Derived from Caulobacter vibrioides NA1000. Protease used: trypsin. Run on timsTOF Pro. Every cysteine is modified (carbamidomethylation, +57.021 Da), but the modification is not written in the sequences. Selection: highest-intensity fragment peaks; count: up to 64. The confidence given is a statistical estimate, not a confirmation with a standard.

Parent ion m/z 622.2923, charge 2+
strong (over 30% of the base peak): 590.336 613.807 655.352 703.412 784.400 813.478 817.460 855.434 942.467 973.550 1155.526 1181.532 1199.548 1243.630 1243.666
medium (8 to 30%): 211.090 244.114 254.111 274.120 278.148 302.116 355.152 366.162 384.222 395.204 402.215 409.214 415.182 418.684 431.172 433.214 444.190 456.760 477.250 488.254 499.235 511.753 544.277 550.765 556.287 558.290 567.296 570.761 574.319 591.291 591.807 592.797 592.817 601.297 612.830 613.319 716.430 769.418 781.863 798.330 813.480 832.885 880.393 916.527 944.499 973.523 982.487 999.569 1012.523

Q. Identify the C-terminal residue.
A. Residue: arginine (R).

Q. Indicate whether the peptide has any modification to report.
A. No, none to report.

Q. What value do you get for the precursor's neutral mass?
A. First m/z − 1.00728, then × 2: 1242.570 Da.

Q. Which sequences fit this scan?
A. DWSAEVFYAR [0.99]

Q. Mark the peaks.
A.
- 942.467: y8
- 655.352: y5
- 784.400: y6
- 855.434: y7
- 409.214: y3
- 556.287: y4
- 302.116: b2
- 274.120: a2

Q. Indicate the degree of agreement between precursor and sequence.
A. Calculation gives m/z 622.2907, hence an error of +2.5 ppm.

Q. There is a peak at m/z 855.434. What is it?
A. Identity of m/z 855.434: y7 - the last 7 residues (AEVFYAR), charge 1+.